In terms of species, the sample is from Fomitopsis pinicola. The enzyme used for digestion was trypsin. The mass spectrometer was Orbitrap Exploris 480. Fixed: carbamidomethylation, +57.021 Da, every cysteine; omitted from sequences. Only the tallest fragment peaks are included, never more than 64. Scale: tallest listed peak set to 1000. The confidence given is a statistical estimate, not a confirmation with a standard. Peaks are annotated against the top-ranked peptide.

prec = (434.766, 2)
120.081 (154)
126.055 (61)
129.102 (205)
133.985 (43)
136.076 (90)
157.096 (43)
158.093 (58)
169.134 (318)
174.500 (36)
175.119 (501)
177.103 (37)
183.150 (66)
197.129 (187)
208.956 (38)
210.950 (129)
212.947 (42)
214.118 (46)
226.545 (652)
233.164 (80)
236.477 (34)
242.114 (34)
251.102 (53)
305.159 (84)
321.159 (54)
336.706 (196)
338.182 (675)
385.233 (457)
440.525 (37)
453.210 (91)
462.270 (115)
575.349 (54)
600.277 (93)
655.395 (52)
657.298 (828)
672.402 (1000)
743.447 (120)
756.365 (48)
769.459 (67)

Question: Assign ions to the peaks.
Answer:
mz,ion
158.093,y1-NH3
169.134,a2
175.119,y1
197.129,b2
336.706,y6²⁺
385.233,y7²⁺
462.270,y4
575.349,y5
672.402,y6
769.459,y7

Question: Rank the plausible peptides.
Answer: VPPISSLR 99%

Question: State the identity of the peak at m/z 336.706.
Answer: The signal at m/z 336.706 is annotated y6²⁺: the last 6 residues (PISSLR), charge 2+.

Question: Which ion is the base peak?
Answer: The signal at m/z 672.402 is annotated y6: the last 6 residues (PISSLR), charge 1+.

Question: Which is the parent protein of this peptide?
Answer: Vesicular-fusion protein SEC18 (DAEQUDRAFT_724017, A0A165S3V7, Daedalea quercina), residues 724 to 731; number of other genes with the same peptide: 1.

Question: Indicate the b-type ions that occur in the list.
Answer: b2.